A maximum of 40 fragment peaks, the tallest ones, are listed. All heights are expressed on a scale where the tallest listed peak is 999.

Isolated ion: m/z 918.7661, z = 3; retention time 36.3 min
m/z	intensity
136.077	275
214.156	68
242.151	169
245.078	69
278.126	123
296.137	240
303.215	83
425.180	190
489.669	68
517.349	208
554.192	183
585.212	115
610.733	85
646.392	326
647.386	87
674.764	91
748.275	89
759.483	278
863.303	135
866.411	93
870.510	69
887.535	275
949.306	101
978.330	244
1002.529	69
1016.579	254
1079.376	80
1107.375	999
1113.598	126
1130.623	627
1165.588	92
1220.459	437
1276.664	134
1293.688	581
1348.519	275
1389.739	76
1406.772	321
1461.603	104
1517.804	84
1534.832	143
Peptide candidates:
#1 SAHEC[+57.0215]YDDEIQLYNEQIETLRK, probability 99%
PTMs: carbamidomethylation on C5; Formula: C117H180N32O43S; Calculated monoisotopic mass: 2753.2603 Da; Explained intensity: 95%; Bond coverage: 17 of 21; Neutral mass: 2753.276 Da; Order not shown by the fragments: S1-H3, T19-L20, R21-K22
Peak labels:
136.077: Y immonium
214.156: IQ-CO internal
242.151: IQ internal
245.078: DE internal
278.126: b(3)-H2O
296.137: b(3)
303.215: y(2)
425.180: b(4)
489.669: b(8) 2+
517.349: y(4)
554.192: b(9) 2+
585.212: b(5)
610.733: b(10) 2+
646.392: y(5)
674.764: b(11) 2+
748.275: b(6)
759.483: y(6)
863.303: b(7)
870.510: y(7)-NH3
887.535: y(7)
978.330: b(8)
1016.579: y(8)
1079.376: a(9)
1107.375: b(9)
1113.598: y(9)-NH3
1130.623: y(9)
1220.459: b(10)
1276.664: y(10)-NH3
1293.688: y(10)
1348.519: b(11)
1389.739: y(11)-NH3
1406.772: y(11)
1461.603: b(12)
1517.804: y(12)-NH3
1534.832: y(12)

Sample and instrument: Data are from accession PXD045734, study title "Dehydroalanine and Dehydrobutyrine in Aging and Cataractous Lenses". Species of origin: Homo sapiens. Sample details: material: lens fiber cells; extract: urea-insoluble fraction. The enzyme used for digestion was trypsin. Peptides were fragmented with HCD and the spectra were recorded on Q Exactive.